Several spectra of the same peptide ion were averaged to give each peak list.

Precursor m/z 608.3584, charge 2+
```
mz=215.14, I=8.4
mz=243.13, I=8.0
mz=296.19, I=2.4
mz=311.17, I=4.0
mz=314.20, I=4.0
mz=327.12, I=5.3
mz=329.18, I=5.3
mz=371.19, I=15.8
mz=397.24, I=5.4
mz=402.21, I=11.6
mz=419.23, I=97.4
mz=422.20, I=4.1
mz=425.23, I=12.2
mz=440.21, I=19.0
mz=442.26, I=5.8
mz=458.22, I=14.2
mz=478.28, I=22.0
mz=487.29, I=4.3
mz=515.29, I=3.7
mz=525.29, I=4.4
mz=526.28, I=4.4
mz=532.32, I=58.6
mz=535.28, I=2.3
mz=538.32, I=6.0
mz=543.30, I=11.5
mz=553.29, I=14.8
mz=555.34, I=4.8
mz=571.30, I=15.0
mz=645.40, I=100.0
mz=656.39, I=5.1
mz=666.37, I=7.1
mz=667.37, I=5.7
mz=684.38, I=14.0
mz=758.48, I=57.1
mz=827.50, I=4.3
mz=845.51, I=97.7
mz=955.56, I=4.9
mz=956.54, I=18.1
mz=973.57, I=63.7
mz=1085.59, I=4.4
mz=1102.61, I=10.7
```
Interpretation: LEQSLLIPFR
How sure: very high, 99%
PTMs: none
Molecular formula: C57H94N14O15
Explained intensity: 93%
Cleavages seen: 7 of 9
Stretches of unproven order: P8-R10
Fragment assignments: 419.23: y3+ +PFR | 532.32: y4+ +I | 645.40: y5+ +L | 758.48: y6+ +L | 845.51: y7+ +S | 973.57: y8+ +Q | 487.29: y8++ | 1102.61: y9+ +E | 243.13: b2+ +LE | 371.19: b3+ +Q | 458.22: b4+ +S | 571.30: b5+ +L | 684.38: b6+ +L | 402.21: y3-NH3+ | 515.29: y4-NH3+ | 827.50: y7-H2O+ | 955.56: y8-H2O+ | 956.54: y8-NH3+ | 478.28: y8-H2O++ | 440.21: b4-H2O+ | 553.29: b5-H2O+ | 666.37: b6-H2O+ | 215.14: a2+ | 543.30: a5+ | 656.39: a6+ | 296.19: int SLL-H2O | 311.17: int QSL-H2O | 314.20: int SLL | 329.18: int QSL | 442.26: int QSLL | 667.37: b6-H2O+ 13C

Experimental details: Organism: Zea mays. Fragmentation used: CID.